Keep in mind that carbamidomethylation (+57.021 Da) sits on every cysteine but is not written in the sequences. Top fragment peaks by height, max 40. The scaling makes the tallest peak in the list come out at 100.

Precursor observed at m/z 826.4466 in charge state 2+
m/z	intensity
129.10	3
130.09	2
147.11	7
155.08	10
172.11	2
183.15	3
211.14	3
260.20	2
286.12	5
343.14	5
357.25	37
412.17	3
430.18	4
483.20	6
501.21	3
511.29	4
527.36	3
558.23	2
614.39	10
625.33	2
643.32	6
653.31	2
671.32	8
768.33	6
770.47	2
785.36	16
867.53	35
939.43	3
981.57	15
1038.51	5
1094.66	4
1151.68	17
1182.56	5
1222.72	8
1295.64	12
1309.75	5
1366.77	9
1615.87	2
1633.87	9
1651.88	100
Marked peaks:
129.10 → y1-H2O
130.09 → y1-NH3
147.11 → y1
155.08 → b2
183.15 → LP-CO internal
211.14 → LP internal
260.20 → y2
286.12 → b3
343.14 → b4
357.25 → y3
412.17 → b5-H2O
430.18 → b5
483.20 → b6-H2O
501.21 → b6
511.29 → PGVSGL internal
527.36 → y5
558.23 → b7
614.39 → y6
643.32 → a8
653.31 → b8-H2O
671.32 → b8
768.33 → b9-NH3
770.47 → y8
785.36 → b9
867.53 → y9
939.43 → b11
981.57 → y10
1038.51 → b12
1094.66 → y11
1151.68 → y12
1182.56 → b14
1222.72 → y13
1295.64 → b15
1309.75 → y14
1366.77 → y15
1651.88 → parent
Best candidate: PGMGSAGLNPGVSGLPLK, probability 99%
Elemental formula: C72H122N20O22S; Intensity explained: 96%; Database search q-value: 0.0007

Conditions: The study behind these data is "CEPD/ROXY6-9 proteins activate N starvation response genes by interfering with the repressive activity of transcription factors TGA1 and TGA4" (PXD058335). The sample was sourced from Arabidopsis thaliana. Sample details: strain: Col-0; material: root; treatment: biotin 150 µM, 1 h; extract: streptavidin pull-down of biotinylated proteins. Protein digestion was performed with trypsin. Spectrometer: Q Exactive HF. Fragment peaks have been charge-reduced to 1+ wherever their charge could be determined.